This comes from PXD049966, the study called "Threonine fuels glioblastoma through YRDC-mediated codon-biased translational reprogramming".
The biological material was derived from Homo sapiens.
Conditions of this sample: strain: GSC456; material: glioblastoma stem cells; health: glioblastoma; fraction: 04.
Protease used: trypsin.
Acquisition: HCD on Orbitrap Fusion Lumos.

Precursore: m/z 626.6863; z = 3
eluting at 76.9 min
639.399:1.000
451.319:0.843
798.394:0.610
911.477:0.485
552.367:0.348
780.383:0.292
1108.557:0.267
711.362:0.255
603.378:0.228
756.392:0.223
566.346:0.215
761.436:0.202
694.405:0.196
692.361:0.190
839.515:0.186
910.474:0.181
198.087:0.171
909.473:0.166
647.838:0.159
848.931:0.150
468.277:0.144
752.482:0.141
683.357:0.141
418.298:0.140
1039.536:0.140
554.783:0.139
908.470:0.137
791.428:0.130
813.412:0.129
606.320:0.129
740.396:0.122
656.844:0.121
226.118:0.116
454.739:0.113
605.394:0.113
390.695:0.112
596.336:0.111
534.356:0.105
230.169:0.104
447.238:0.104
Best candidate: [+304.2071]-YQDSLQSISTK[+304.2071] (confidence 99%)
Elemental formula: C70[13C]14H138N16[15N]4O27
Theoretical neutral mass: 1877.0391 Da
Error: -1.1 ppm
Backbone bonds with an ion: 10 of 10
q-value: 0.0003
Protein: Nesprin-1 (SYNE1, Q8NF91)
Precursor neutral mass: 1877.037 Da
Stretches of unproven order: none
Fragment assignments:
y1	451.32
y2	552.37
y3	639.40
y4	752.48
y5	839.52
b1	468.28
b2	596.34
b3	711.36
b4	798.39
b5	911.48
b6	1039.54
y2-H2O	534.36
b4-H2O	780.38
b7-H2O	1108.56